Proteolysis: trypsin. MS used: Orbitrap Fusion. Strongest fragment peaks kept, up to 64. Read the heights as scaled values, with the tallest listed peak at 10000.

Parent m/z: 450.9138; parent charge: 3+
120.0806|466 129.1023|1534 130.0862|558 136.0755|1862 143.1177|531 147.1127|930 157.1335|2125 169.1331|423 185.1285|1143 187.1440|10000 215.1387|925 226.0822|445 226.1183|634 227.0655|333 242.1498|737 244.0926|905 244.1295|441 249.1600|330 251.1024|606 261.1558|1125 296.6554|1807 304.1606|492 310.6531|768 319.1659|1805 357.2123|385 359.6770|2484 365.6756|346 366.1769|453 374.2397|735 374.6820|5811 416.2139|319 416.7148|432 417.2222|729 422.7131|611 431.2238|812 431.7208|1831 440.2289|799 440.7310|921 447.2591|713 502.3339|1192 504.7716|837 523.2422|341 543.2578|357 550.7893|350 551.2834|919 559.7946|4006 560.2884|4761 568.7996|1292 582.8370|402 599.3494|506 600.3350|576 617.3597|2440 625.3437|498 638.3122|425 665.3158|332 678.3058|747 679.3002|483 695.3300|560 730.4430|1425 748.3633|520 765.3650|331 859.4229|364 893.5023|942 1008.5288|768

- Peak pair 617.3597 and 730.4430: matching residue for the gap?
  Delta = 113.0833; match: leucine or isoleucine (L/I) (residue mass 113.0841).

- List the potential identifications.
  TLQDYIDKLNK (prob. 99%)

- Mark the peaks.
  y1 at 147.1127; y2 at 261.1558; y3 at 374.2397; y4 at 502.3339; y5 at 617.3597; y6 at 730.4430; y7 at 893.5023; y7^2 at 447.2591; y8 at 1008.5288; y8^2 at 504.7716; y9^2 at 568.7996; y10^2 at 625.3437; b2 at 215.1387; y1-H2O at 129.1023; y1-NH3 at 130.0862; y2-NH3 at 244.1295; y3-NH3 at 357.2123; y5-H2O at 599.3494; y5-NH3 at 600.3350; y9-H2O^2 at 559.7946; y9-NH3^2 at 560.2884; a2 at 187.1440; int LQ at 242.1498; int QD at 244.0926; imm. Y at 136.0755

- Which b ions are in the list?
  b2.

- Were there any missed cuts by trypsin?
  missed=1; after K8.

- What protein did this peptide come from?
  Knotted carbamoyltransferase YgeW (ABID13_000763, A0ABV2FT14, Enterocloster citroniae), residues 3 to 13; it is shared, with other genes numbering 1.